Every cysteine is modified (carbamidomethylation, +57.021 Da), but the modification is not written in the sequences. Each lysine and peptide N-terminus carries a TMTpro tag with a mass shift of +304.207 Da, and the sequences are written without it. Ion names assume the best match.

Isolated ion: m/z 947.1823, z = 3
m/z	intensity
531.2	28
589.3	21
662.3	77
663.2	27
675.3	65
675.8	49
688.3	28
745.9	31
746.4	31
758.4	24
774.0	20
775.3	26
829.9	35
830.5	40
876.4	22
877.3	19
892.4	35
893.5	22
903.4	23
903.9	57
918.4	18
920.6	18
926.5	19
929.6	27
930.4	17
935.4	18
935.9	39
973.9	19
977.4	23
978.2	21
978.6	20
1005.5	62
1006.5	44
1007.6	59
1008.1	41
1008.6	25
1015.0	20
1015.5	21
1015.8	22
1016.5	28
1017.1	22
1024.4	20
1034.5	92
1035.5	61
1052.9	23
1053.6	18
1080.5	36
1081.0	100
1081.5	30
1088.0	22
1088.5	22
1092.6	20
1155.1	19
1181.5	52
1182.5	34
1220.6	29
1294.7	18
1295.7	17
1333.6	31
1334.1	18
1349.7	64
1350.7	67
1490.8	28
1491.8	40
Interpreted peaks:
mz,ion
531.2,y4
589.3,b3
662.3,y5
663.2,y5 M+1
688.3,b4 or y12-H2O^2+
746.4,y13^2+
775.3,y6
829.9,b13^2+
876.4,y7
892.4,b6
893.5,b6 M+1
903.9,b14^2+
918.4,y16^2+
977.4,y8
1005.5,b7
1006.5,b7 M+1
1016.5,y9-H2O
1034.5,y9
1035.5,y9 M+1
1080.5,b18-H2O^2+
1092.6,b8
1155.1,b19^2+
1181.5,y10
1182.5,y10 M+1
1220.6,b9
1294.7,y11
1295.7,y11 M+1
1333.6,b22^2+
1349.7,b10
1350.7,b10 M+1
1490.8,y13
Peptide call: GQVVGFISQEPVLFGTTIMENIR (confidence 99%)
PTMs: only the fixed ones
Monoisotopic mass: 2838.5274 Da
Share of listed intensity explained: 54%
Bond coverage: 15 of 22
From protein: Mitochondrial potassium channel ATP-binding subunit (ABCB8, Q9NUT2)
Position in protein: 548-570
Species: Homo sapiens
Observed mass: 2838.525 Da
Residues the ladder does not order: G1-V3, V4-F6, P11-V12, E20-I22

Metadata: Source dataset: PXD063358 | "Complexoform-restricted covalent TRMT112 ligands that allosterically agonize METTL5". Sample organism: Homo sapiens. Conditions of this sample: strain: Ramos; material: cells; extract: streptavidin enrichment of probe-labelled proteins (protein-directed ABPP); method: TMT multiplex, MS3, Orbitrap; multiplexed conditions: DMSO or competitors FWG-1A, FWG-1B, FWG-2A, FWG-2B (50 µM, 3 h) followed by alkyne probes FWG-3A, FWG-3B, FWG-4A, FWG-4B (10 µM, 1 h); fraction: 09. The sample was digested using trypsin. Note that fragmentation was by CID. Low-resolution MS/MS; allow 0.5 m/z on fragment masses.